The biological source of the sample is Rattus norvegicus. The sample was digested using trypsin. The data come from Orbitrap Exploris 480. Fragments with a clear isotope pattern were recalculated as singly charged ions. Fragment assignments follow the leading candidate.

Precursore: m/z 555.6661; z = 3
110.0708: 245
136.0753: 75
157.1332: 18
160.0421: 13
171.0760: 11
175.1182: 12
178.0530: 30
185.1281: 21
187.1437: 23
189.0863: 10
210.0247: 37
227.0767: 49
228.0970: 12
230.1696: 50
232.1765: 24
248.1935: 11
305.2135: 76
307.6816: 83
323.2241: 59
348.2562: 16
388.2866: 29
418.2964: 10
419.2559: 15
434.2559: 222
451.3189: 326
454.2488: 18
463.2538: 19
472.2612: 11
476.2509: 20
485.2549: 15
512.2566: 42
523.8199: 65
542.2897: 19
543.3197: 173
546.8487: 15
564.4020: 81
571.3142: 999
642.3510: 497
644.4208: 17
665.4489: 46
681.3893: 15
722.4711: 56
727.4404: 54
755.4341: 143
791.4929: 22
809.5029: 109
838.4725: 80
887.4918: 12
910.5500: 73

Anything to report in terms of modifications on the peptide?
Affirmative: a TMTpro tag on the N-terminus and a TMTpro tag on K10.

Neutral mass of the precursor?
1663.976 Da. Working: subtract the proton mass 1.00728 from the m/z, then multiply by 3.

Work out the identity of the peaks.
110.0708 -> H immonium, 157.1332 -> int. AL-CO, 171.0760 -> int. TS-H2O, 185.1281 -> int. AL, 189.0863 -> int. TS, 305.2135 -> whole tag, 434.2559 -> b1+, 451.3189 -> y1+, 463.2538 -> b6-H2O++, 472.2612 -> b6++, 542.2897 -> b8-H2O++, 543.3197 -> a2+, 564.4020 -> y2+, 571.3142 -> b2+, 642.3510 -> b3+, 665.4489 -> y3+, 722.4711 -> y4+, 727.4404 -> a4+, 755.4341 -> b4+, 791.4929 -> y5-H2O+, 809.5029 -> y5+, 838.4725 -> b5-H2O+, 910.5500 -> y6+

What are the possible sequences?
[+304.2071]-EHALTSGTIK[+304.2071] (0.99)

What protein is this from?
Elongin-C (Eloc, P83941), residues 34 to 43 (shared; other genes: 7).

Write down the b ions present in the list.
b1, b2, b3, b4 and b6.